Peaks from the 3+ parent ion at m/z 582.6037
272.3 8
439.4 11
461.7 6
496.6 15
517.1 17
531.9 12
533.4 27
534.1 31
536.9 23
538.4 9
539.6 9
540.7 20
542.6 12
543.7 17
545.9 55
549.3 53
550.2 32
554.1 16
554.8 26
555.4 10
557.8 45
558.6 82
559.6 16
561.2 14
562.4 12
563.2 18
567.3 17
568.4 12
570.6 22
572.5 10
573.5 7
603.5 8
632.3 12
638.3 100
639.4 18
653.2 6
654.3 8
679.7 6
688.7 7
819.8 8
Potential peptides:
* ISGNHGSPTASVAQS[Phospho]PR (prob. 99%)
Monoisotopic mass: 1744.7894 Da | Intensity explained: 28% | Backbone bonds with an ion: 6 of 16 | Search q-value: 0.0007 | Stretches of unproven order: I1-S7, P8-A10, S11-V12, P16-R17
Peak annotations: {"272.3": "y2", "461.7": "b10++", "545.9": "b12-H2O++", "554.8": "b12++", "567.3": "y4", "638.3": "y5", "653.2": "b7", "654.3": "b14++", "688.7": "b15-H3PO4++"}

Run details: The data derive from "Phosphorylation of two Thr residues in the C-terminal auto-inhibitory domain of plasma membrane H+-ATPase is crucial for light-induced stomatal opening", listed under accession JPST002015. Sample from Arabidopsis thaliana. The protease used was trypsin. Analysis was carried out on LTQ Orbitrap. Fragment masses are of low resolution, good to about 0.5 m/z.